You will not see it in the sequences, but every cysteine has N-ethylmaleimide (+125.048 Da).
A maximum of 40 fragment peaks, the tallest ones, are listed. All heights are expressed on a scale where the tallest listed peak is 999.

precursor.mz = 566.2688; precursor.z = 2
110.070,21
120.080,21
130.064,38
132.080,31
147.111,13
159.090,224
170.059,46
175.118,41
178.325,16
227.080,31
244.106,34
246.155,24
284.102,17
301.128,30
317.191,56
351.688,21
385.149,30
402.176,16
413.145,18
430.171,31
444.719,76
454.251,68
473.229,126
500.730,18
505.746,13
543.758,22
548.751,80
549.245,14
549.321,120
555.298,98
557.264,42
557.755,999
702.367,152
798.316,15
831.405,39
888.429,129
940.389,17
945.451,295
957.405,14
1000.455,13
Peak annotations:
175.118,y1
246.155,y2
317.191,y3
454.251,y4
555.298,y5
702.367,y6
351.688,y6²⁺
831.405,y7
888.429,y8
444.719,y8²⁺
945.451,y9
473.229,y9²⁺
244.106,b2
301.128,b3
430.171,b4
402.176,a4
557.264,precursor-H2O²⁺
557.755,precursor-NH3²⁺
110.070,Imm-H
120.080,Imm-F
159.090,Imm-W
Putative IDs: {"WGGEFTHAAR": "near certain, 99%"}
Mods: none
Chemical formula: C51H70N16O14
Bonds covered: 9 of 9
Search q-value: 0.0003
Precursor neutral mass: 1130.523 Da
Order taken from the database: none

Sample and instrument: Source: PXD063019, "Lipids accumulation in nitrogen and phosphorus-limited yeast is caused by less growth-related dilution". The study's record names Yarrowia lipolytica and Rhodotorula toruloides. Digestion was done with trypsin. Which fragmentation method? HCD.